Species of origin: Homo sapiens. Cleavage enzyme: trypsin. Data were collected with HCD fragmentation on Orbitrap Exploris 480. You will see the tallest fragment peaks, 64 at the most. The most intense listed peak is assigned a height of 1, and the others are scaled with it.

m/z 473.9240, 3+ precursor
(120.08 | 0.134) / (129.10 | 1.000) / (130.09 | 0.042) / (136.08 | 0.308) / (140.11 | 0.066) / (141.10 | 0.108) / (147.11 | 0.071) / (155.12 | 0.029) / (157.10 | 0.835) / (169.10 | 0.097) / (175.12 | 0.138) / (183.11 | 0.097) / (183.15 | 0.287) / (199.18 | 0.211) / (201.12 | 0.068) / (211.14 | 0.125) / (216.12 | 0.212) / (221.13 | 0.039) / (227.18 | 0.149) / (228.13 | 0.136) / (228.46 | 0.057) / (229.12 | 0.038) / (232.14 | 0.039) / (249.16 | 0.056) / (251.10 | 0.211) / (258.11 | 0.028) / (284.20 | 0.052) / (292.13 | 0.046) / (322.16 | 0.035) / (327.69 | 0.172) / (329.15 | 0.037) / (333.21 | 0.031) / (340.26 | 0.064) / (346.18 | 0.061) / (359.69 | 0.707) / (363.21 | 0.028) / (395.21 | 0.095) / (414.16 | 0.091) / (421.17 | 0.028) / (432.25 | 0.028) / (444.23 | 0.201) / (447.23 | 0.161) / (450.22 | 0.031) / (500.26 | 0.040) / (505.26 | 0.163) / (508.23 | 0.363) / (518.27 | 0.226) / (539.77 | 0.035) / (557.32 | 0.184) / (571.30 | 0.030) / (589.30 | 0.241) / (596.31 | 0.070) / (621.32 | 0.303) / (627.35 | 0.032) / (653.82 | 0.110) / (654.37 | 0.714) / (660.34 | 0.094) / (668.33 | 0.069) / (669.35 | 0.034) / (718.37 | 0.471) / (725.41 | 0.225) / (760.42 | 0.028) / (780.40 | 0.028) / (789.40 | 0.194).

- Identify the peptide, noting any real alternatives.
  LILYQEAAATNGR
Match probability: 99%
Other possibilities: n/a

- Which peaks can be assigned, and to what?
  136.08 -> Y immonium, 175.12 -> y1, 199.18 -> a2, 227.18 -> b2, 232.14 -> y2, 340.26 -> b3, 346.18 -> y3, 421.17 -> internal YQE, 447.23 -> y4, 450.22 -> y9-H2O²⁺, 500.26 -> y5-H2O, 518.27 -> y5, 571.30 -> y6-H2O, 589.30 -> y6, 660.34 -> y7, 760.42 -> b6

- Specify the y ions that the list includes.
  y1, y2, y3, y4, y5, y6 and y7.

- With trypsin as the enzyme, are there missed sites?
  None present.

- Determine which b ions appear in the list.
  b2, b3 and b6.